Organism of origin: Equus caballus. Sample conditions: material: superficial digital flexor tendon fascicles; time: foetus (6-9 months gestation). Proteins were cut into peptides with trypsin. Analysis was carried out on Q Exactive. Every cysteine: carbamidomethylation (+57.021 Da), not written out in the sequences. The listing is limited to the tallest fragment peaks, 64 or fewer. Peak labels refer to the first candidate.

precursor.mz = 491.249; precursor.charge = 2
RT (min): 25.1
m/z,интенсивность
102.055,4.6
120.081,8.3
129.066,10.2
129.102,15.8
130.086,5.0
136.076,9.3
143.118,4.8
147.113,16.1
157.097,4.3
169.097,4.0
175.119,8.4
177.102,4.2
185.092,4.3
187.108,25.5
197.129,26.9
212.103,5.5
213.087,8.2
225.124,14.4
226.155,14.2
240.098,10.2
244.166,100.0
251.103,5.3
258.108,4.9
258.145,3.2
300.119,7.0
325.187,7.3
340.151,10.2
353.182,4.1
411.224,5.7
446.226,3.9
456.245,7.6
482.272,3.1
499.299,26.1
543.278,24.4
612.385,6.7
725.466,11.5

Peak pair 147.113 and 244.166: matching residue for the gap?
The gap amounts to 97.053; the matching residue is proline (P) at residue mass 97.053.

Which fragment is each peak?
147.113  y1
244.166  y2
456.245  y4
543.278  y5
225.124  b2
340.151  b3
129.102  y1-H2O
130.086  y1-NH3
226.155  y2-H2O
197.129  a2
157.097  int SP-CO
169.097  int VS-H2O
185.092  int SP
187.108  int VS
213.087  int PD
300.119  int SPD

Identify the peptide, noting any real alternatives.
[-17.0265]-QLDVSPDPK 99%

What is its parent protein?
Collagen alpha-3(VI) chain (COL6A3, A0A5F5PTP6), residues 2754 to 2762.

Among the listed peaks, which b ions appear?
b2 and b3.

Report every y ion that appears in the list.
y1, y2, y4 and y5.